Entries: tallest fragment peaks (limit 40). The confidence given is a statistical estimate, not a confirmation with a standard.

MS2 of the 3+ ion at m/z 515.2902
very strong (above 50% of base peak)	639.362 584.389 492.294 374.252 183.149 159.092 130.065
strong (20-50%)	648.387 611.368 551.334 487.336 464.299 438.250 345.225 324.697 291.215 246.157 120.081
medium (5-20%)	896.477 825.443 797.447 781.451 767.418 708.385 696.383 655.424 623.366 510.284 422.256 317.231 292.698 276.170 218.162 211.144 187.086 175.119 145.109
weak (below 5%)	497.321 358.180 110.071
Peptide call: [iTRAQ4plex]-TVFFWAPIM[Oxidation]K[iTRAQ4plex], 0.99
Molecular formula: C71[13C]6H114N14[15N]2O15S; Monoisotopic mass: 1542.8512 Da; Precursor error: -1.6 ppm; Explained intensity: 86%; Backbone bonds with an ion: 9 of 9; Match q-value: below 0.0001; Organism: Mus musculus; Residues whose order the peaks leave open: none
Fragment annotation:
  291.215 y1
  438.250 y2
  551.334 y3
  276.170 y3++
  648.387 y4
  324.697 y4++
  246.157 b1
  345.225 b2
  492.294 b3
  639.362 b4
  825.443 b5
  896.477 b6
  374.252 y2-CH4SO
  487.336 y3-CH4SO
  584.389 y4-CH4SO
  292.698 y4-CH4SO++
  655.424 y5-CH4SO
  218.162 a1
  317.231 a2
  464.299 a3
  611.368 a4
  797.447 a5
  183.149 internal-PI-CO
  211.144 internal-PI
  358.180 internal-PIM[Oxidation]
  120.081 Imm-F
  159.092 Imm-W
  145.109 cleaved tag

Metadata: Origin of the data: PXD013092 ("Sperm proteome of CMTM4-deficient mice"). This one is from Mus musculus. Recorded for this sample: material: sperm; itraq mix: Cmtm4 knockout and wild type. Cleaved with trypsin. Data acquired on Q Exactive.